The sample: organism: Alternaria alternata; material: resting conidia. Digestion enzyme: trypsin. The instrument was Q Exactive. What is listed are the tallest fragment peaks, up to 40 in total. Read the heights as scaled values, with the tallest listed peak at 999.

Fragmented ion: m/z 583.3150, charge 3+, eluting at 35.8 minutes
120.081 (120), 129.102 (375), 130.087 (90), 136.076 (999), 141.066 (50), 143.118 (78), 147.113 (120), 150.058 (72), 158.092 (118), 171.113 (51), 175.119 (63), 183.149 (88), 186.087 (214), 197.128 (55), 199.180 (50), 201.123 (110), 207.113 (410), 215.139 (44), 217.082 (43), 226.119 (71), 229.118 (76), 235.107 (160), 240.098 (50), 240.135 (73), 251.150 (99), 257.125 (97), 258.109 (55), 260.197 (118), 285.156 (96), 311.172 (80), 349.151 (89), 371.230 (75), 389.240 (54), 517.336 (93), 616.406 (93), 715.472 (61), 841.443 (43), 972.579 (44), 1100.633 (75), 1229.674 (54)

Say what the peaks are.
147.113 [y1 +K], 260.197 [y2 +I], 389.240 [y3 +E], 517.336 [y4 +K], 616.406 [y5 +V], 715.472 [y6 +V], 972.579 [y8 +EQ], 1100.633 [y10 +GA], 1229.674 [y11 +E], 235.107 [b2 +YA], 349.151 [b3 +N], 129.102 [y1-H2O], 130.087 [y1-NH3], 371.230 [y3-H2O], 207.113 [a2], 143.118 [internal AV-CO], 158.092 [internal AN-CO], 171.113 [internal AV], 186.087 [internal AN], 201.123 [internal VE-CO], 229.118 [internal VE], 240.098 [internal EQ-H2O], 257.125 [internal ANA], 258.109 [internal EQ], 285.156 [internal NAV], 136.076 [immonium Y]

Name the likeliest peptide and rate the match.
YANAVEGAEQVVKEIK - almost certain

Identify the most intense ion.
The peak at m/z 136.076 is immonium Y: the immonium ion of tyrosine.